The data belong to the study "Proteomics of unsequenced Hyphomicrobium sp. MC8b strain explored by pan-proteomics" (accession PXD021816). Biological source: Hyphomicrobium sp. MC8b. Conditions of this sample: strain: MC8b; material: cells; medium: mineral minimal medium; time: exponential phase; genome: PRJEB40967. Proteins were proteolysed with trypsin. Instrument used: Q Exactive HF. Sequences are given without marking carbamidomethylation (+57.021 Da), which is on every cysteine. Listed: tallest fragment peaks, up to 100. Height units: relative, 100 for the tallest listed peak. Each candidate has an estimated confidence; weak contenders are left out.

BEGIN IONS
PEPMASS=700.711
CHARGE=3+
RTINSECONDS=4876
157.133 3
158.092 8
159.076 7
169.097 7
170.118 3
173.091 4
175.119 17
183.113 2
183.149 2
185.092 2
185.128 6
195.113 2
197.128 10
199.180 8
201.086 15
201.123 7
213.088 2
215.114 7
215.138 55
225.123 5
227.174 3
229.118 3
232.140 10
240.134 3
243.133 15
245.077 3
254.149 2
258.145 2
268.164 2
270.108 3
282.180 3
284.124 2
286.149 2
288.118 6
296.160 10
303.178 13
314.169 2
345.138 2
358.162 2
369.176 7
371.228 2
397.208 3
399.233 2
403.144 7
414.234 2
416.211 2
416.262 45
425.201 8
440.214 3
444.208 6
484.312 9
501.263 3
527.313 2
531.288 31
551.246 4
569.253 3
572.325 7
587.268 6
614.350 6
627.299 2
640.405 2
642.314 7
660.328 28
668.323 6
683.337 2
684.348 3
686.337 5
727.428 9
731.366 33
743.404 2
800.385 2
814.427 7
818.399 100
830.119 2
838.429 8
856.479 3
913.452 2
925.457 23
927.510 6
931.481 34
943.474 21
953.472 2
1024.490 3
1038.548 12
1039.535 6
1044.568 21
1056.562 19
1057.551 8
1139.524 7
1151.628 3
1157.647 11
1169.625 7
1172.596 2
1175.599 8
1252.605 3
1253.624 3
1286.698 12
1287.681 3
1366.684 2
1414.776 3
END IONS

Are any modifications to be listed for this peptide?
The answer is no.

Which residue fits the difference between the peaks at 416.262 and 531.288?
It works out to 115.026, which fits aspartate (D) (residue mass 115.027).

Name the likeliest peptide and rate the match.
1) ELAESGVKEILISAEDLAGR | confident, 99%

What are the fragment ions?
175.119	y1
232.140	y2
303.178	y3
416.262	y4
531.288	y5
660.328	y6
731.366	y7
818.399	y8
931.481	y9
1044.568	y10
1157.647	y11
1286.698	y12
1414.776	y13
243.133	b2
314.169	b3
587.268	b6
686.337	b7
814.427	b8
943.474	b9
1056.562	b10
1169.625	b11
158.092	y1-NH3
215.114	y2-NH3
286.149	y3-NH3
399.233	y4-NH3
642.314	y6-H2O
800.385	y8-H2O
225.123	b2-H2O
296.160	b3-H2O
425.201	b4-H2O
569.253	b6-H2O
668.323	b7-H2O
925.457	b9-H2O
1038.548	b10-H2O
1039.535	b10-NH3
1151.628	b11-H2O
215.138	a2
157.133	int LA-CO
159.076	int SA
173.091	int AE-CO
183.113	int IS-H2O
185.128	int LA
199.180	int IL-CO
201.086	int AE
201.123	int IS
227.174	int IL
229.118	int DL
240.134	int KE-H2O
245.077	int ED
258.145	int KE
270.108	int AES-H2O
288.118	int AES
345.138	int AESG
358.162	int EDL
371.228	int KEI
403.144	int SAED
414.234	int GVKE
484.312	int KEIL

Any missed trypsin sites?
Uncut after K8; total 1.

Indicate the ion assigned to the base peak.
For m/z 818.399, the assignment is y8: the last 8 residues (SAEDLAGR), charge 1+.